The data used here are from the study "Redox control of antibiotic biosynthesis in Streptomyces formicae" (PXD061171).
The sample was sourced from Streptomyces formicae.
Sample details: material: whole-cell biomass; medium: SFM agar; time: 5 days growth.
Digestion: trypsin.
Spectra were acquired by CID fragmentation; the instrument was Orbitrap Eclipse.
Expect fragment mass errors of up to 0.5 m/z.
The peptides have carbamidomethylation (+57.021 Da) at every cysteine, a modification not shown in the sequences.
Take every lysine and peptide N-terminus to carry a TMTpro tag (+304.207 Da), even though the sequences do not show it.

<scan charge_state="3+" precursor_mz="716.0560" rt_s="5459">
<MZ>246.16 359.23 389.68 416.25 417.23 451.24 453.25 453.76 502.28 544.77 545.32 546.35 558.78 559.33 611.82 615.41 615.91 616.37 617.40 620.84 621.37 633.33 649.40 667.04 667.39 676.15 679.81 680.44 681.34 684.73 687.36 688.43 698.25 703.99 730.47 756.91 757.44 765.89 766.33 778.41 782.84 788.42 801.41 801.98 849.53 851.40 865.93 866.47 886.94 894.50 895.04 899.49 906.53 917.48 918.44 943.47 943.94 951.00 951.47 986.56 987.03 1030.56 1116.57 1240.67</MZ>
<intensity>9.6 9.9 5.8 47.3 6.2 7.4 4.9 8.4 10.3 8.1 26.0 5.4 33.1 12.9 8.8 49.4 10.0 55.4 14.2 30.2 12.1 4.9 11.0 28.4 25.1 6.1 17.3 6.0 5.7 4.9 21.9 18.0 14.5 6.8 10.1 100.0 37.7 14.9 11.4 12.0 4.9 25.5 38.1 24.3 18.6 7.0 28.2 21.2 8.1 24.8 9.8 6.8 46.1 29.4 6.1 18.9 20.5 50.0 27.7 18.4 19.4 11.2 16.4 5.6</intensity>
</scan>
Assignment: CIAEAGPILETAAEGIAR, 0.99
PTMs: only the fixed ones
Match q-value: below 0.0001
Organism: Streptomyces formicae
Measured neutral mass: 2145.146 Da
Explained peaks: 246.16 is y2+ | 359.23 is y3+ | 389.68 is b4++ | 416.25 is y4+ | 417.23 is y4+ M+1 | 502.28 is b7++ | 545.32 is y5+ | 546.35 is y5+ M+1 | 558.78 is b8++ | 611.82 is y12-H2O++ | 615.41 is b9++ | 616.37 is y6+ | 617.40 is y6+ M+1 | 620.84 is y12++ | 649.40 is b3+ or y13++ | 679.81 is b10++ | 687.36 is y7+ | 730.47 is b11++ | 756.91 is b12-H2O++ | 765.89 is b12++ | 778.41 is b4+ | 788.42 is y8+ | 801.41 is b13++ | 849.53 is b5+ | 865.93 is b14++ | 894.50 is b15++ | 899.49 is y9-H2O+ | 906.53 is b6+ | 917.48 is y9+ | 918.44 is y9+ M+1 | 951.00 is b16++ | 986.56 is b17++ | 1030.56 is y10+ | 1116.57 is b8+ | 1240.67 is y12+